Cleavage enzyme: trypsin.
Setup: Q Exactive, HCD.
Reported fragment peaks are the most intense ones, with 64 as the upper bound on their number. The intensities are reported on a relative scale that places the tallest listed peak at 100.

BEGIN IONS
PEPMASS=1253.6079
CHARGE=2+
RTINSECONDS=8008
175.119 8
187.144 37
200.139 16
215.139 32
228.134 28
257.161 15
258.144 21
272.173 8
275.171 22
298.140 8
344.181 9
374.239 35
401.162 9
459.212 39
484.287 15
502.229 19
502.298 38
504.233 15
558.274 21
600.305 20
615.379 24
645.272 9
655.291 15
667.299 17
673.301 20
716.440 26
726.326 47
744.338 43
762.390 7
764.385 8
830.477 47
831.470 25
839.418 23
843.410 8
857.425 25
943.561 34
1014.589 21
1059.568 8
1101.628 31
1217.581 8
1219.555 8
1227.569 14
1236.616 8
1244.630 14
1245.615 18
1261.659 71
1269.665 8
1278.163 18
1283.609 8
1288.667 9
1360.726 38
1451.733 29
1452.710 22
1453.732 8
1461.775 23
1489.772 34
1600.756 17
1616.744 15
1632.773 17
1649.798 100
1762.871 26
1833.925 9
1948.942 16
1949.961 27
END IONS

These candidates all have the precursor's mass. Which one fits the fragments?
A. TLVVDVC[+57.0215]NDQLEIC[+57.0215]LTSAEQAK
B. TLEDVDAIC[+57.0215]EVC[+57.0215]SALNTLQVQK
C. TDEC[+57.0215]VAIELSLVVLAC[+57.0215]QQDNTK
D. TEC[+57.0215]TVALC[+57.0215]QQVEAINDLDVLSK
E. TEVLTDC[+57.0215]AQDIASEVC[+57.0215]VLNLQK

B, that is, TLEDVDAIC[+57.0215]EVC[+57.0215]SALNTLQVQK. Matched b and y fragment ions: 1 for A, 23 for B, 0 for C, 0 for D and 4 for E.

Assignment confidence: 99%
Peak assignments:
187.144 → a2+
200.139 → int LN-CO
215.139 → b2+
228.134 → int LN
257.161 → y2-H2O+
258.144 → y2-NH3+
275.171 → y2+
344.181 → b3+
374.239 → y3+
459.212 → b4+
484.287 → y4-H2O+
502.229 → int IC[+57.0215]EV
502.298 → y4+
558.274 → b5+
615.379 → y5+
655.291 → b6-H2O+
673.301 → b6+
716.440 → y6+
726.326 → b7-H2O+
744.338 → b7+
830.477 → y7+
839.418 → b8-H2O+
857.425 → b8+
943.561 → y8+
1014.589 → y9+
1101.628 → y10+
1227.569 → b11-H2O+
1261.659 → y11+
1360.726 → y12+
1489.772 → y13+
1632.773 → y14-NH3+
1649.798 → y14+
1762.871 → y15+
1833.925 → y16+
1948.942 → y17+
1949.961 → y17+ iso1